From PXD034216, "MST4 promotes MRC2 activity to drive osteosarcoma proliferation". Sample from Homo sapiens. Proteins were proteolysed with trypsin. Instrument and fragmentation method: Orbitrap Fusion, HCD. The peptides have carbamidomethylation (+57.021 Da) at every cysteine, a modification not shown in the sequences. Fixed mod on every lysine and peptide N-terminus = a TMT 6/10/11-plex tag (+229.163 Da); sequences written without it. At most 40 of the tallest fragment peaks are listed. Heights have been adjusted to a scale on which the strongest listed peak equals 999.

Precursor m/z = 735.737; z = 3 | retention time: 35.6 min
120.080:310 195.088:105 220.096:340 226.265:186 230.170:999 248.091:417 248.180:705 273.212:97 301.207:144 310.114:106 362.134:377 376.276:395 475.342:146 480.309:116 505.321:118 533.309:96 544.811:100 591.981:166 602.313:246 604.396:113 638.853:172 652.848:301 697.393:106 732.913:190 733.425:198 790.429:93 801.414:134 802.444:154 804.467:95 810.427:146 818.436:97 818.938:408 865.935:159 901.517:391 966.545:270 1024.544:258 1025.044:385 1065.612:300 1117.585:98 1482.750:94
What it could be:
1. AWDKESEPAEEVK - high
Modifications: only the fixed ones
Calculated monoisotopic mass: 2204.1933 Da
Taxon: Homo sapiens
Stretches of unproven order: W2-D3, K4-E5, S6-E7
Ion assignments: 230.170 is whole tag; 273.212 is a1; 301.207 is b1; 376.276 is y1; 475.342 is y2; 544.811 is b5++; 602.313 is b3; 652.848 is b7++; 733.425 is y4; 801.414 is b10++; 802.444 is y10++; 804.467 is y5; 865.935 is b11++; 901.517 is y6; 1117.585 is y8